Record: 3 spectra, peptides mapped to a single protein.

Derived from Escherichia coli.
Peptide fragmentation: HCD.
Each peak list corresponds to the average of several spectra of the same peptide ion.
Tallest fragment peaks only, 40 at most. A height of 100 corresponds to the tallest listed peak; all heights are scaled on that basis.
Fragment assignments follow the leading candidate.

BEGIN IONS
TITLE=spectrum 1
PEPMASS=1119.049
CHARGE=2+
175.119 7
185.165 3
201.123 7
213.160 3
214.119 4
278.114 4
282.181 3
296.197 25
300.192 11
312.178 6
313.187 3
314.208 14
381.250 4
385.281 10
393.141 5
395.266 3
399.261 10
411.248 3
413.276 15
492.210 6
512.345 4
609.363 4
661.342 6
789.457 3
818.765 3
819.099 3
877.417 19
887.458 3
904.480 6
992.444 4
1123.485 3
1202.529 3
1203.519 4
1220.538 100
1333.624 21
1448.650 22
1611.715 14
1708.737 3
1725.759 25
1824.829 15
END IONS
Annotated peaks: 175.119 is y(1), 312.178 is y(2), 411.248 is y(3), 661.342 is y(5), 877.417 is y(7), 992.444 is y(8), 1123.485 is y(9), 1220.538 is y(10), 1333.624 is y(11), 1448.650 is y(12), 1611.715 is y(13), 1725.759 is y(14), 1824.829 is y(15), 201.123 is b(2), 314.208 is b(3), 413.276 is b(4), 512.345 is b(5), 789.457 is b(7), 904.480 is b(8), 1202.529 is y(10)-H2O, 1203.519 is y(10)-NH3, 1708.737 is y(14)-NH3, 296.197 is b(3)-H2O, 395.266 is b(4)-H2O, 609.363 is b(6)-NH3, 887.458 is b(8)-NH3, 385.281 is a(4), 185.165 is int(LV-CO), 213.160 is int(LV), 214.119 is int(VN), 278.114 is int(NY), 282.181 is int(SLV-H2O), 300.192 is int(SLV), 313.187 is int(VVN), 393.141 is int(NYD), 399.261 is int(SLVV), 492.210 is int(VNYD)
Top hit: ISLVVNYDIPMDSESYVHR (firm, 99%)

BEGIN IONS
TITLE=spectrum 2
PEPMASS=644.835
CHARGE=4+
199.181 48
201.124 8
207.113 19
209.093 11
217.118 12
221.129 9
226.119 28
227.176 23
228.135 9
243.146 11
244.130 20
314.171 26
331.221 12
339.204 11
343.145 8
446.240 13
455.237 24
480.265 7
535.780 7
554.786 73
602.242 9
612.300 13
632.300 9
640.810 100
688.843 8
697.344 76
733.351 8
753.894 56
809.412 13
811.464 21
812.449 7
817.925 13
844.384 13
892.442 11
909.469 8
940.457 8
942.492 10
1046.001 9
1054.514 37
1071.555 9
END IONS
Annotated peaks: 331.221 is y(2), 909.469 is y(8), 455.237 is y(8)++, 554.786 is y(10)++, 612.300 is y(11)++, 640.810 is y(12)++, 753.894 is y(14)++, 817.925 is y(15)++, 940.457 is y(17)++, 1054.514 is y(19)++, 227.176 is b(2), 942.492 is b(8), 535.780 is b(9)++, 892.442 is y(8)-NH3, 632.300 is y(12)-NH3++, 688.843 is y(13)-NH3++, 809.412 is y(15)-NH3++, 1046.001 is y(19)-NH3++, 199.181 is a(2), 226.119 is int(QP), 228.135 is int(LN), 243.146 is int(NK), 343.145 is int(PMN), 602.242 is int(PMNMQ)
Top hit: ILNKPMNMQLLGDAQPHTGGERR (firm, 99%)

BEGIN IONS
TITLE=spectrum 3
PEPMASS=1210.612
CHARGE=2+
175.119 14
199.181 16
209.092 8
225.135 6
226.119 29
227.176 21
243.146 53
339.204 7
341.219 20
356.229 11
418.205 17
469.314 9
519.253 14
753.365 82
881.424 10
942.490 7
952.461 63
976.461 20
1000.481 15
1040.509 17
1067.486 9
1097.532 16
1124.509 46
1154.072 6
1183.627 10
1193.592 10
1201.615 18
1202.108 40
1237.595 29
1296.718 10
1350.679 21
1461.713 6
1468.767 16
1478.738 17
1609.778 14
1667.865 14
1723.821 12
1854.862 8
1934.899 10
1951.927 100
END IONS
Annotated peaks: 175.119 is y(1), 418.205 is y(4), 519.253 is y(5), 753.365 is y(7), 881.424 is y(8), 952.461 is y(9), 1067.486 is y(10), 1124.509 is y(11), 1237.595 is y(12), 1350.679 is y(13), 1478.738 is y(14), 1609.778 is y(15), 1723.821 is y(16), 1854.862 is y(17), 1951.927 is y(18), 976.461 is y(18)++, 1040.509 is y(19)++, 1097.532 is y(20)++, 1154.072 is y(21)++, 227.176 is b(2), 341.219 is b(3), 469.314 is b(4), 942.490 is b(8), 1183.627 is b(10), 1296.718 is b(11), 1468.767 is b(13), 1667.865 is b(15), 1461.713 is y(14)-NH3, 1934.899 is y(18)-NH3, 199.181 is a(2), 1201.615 is p-H2O++, 1202.108 is p-NH3++, 226.119 is int(QP), 243.146 is int(NK), 356.229 is int(LNK)
Top hit: ILNKPMNMQLLGDAQPHTGGER (firm, 99%)

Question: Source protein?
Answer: ATP-dependent RNA helicase DeaD (deaD, P0A9P6).

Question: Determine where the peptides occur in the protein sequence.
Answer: ISLVVNYDIPMDSESYVHR (314-332), ILNKPMNMQLLGDAQPHTGGER (550-571), ILNKPMNMQLLGDAQPHTGGERR (550-572).

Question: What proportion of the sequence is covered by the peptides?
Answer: 7% of the protein: 42 of 629 residues.